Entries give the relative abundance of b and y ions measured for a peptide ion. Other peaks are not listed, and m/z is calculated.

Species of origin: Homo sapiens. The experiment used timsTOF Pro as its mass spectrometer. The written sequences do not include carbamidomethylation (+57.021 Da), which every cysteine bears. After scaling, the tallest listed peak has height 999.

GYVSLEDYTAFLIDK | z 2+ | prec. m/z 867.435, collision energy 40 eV
221.09=999 "b2+"
1214.59=843 "y10+"
706.41=531 "y6+"
635.38=524 "y5+"
970.52=489 "y8+"
1414.71=354 "y12+"
807.46=333 "y7+"
375.22=290 "y3+"

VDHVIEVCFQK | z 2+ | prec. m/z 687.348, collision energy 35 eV
422.24=999 "y3+"
451.23=896 "b4+"
582.27=836 "y4+"
352.16=818 "b3+"
1227.58=801 "b10+"
792.43=758 "b7+"
810.38=637 "y6+"
1022.53=586 "y8+"
923.47=542 "y7+"
681.34=370 "y5+"
693.36=172 "b6+"

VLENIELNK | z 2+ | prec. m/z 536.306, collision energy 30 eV
859.45=999 "y7+"
616.37=743 "y5+"
374.24=693 "y3+"
972.54=494 "y8+"
503.28=471 "y4+"
456.25=426 "b4+"
730.41=397 "y6+"

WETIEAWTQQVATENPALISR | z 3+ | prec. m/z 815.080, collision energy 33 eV
713.89=999 "y13++"
656.41=819 "y6+"
536.29=633 "y10++"
659.30=627 "b5+"
316.13=558 "b2+"
559.36=476 "y5+"
730.34=430 "b6+"
899.49=401 "y8+"
417.18=389 "b3+"
916.42=308 "b7+"
1000.54=296 "y9+"
1071.58=186 "y10+"
770.45=87 "y7+"

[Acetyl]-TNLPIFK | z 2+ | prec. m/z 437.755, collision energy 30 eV
294.18=999 "y2+"
504.32=977 "y4+"
617.40=570 "y5+"
258.11=346 "b2+"
407.27=110 "y3+"

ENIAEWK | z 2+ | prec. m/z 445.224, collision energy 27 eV
533.27=999 "y4+"
333.19=520 "y2+"
557.26=520 "b5+"
357.18=466 "b3+"
462.23=317 "y3+"
646.36=196 "y5+"

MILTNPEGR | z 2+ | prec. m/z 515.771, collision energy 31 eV
786.41=999 "y7+"
572.28=450 "y5+"
673.33=439 "y6+"
458.24=358 "y4+"
899.49=237 "y8+"
670.36=208 "b6+"

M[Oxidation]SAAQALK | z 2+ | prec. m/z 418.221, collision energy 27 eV
530.33=999 "y5+"
331.23=693 "y3+"
459.29=457 "y4+"
601.37=451 "y6+"
260.20=403 "y2+"
688.40=269 "y7+"

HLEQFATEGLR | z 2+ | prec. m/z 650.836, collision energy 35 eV
1050.52=999 "y9+"
921.48=712 "y8+"
1163.61=602 "y10+"
474.27=561 "y4+"
1126.55=438 "b10+"
646.35=356 "y6+"
793.42=356 "y7+"
251.15=342 "b2+"
575.31=267 "y5+"

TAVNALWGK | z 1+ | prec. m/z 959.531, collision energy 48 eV
756.40=999 "b7+"
457.24=751 "b5+"
390.21=717 "y3+"
570.32=640 "b6+"
688.38=521 "y6+"
574.33=410 "y5+"
813.43=341 "b8+"
386.20=77 "b4+"

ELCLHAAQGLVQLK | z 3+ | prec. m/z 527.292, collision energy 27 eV
532.81=999 "y10++"
669.37=699 "y12++"
657.43=622 "y6+"
260.20=592 "y2+"
589.36=592 "y11++"
388.26=488 "y3+"
300.71=473 "y5++"
600.41=446 "y5+"
487.32=407 "y4+"
660.84=327 "b12++"
785.49=315 "y7+"
725.91=307 "y13++"
795.38=304 "b7+"
1064.62=292 "y10+"
927.56=242 "y9+"
856.53=227 "y8+"
923.44=181 "b8+"
653.31=42 "b5+"

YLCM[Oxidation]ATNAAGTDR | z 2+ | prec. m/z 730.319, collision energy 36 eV
437.19=999 "b3+"
448.22=644 "y4+"
1296.57=502 "y12+"
1183.48=420 "y11+"
1023.45=404 "y10+"
277.15=289 "b2+"
756.31=142 "b6+"

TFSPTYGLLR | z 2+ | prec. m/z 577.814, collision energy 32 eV
819.47=999 "y7+"
722.42=724 "y6+"
906.50=496 "y8+"
401.29=328 "y3+"
621.37=244 "y5+"
249.12=231 "b2+"
458.31=175 "y4+"
336.16=119 "b3+"

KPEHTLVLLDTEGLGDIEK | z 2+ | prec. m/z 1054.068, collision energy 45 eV
492.26=999 "b4+"
1076.51=900 "y10+"
860.44=594 "y8+"
918.54=594 "b8+"
961.48=475 "y9+"
805.46=198 "b7+"
1302.68=99 "y12+"